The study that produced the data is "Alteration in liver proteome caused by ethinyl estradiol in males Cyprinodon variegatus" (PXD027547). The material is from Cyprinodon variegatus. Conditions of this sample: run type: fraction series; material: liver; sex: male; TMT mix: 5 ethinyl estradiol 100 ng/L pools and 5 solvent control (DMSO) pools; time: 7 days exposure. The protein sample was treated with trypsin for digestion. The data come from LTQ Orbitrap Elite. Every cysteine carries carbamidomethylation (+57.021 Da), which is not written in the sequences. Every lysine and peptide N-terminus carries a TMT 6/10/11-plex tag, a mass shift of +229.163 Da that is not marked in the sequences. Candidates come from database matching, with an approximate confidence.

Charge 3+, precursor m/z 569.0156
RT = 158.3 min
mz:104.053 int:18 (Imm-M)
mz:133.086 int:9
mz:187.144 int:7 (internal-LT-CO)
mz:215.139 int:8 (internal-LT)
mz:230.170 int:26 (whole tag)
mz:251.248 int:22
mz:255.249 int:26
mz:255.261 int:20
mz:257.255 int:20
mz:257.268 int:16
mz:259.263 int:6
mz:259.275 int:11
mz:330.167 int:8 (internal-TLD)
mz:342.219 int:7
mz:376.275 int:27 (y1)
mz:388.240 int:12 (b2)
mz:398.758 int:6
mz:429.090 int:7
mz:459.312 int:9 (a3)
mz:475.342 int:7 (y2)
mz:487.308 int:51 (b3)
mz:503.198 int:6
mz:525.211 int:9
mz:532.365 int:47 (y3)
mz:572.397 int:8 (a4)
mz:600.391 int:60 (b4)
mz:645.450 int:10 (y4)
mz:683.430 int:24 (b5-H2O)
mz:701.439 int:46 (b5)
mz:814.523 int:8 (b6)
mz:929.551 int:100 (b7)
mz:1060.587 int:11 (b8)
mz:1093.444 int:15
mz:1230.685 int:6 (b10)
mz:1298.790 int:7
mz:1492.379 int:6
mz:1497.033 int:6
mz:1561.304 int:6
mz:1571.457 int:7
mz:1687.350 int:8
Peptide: GTVLTLDMLGVK
Confidence: 0.99
Next best: none close
PTMs: only the fixed ones
Chemical formula: C71[13C]8H139N15[15N]2O21S
Monoisotopic mass: 1704.0261 Da
Explained intensity: 69%
Backbone bonds with an ion: 10 of 11
Precursor neutral mass: 1704.025 Da
Stretches of unproven order: G1-T2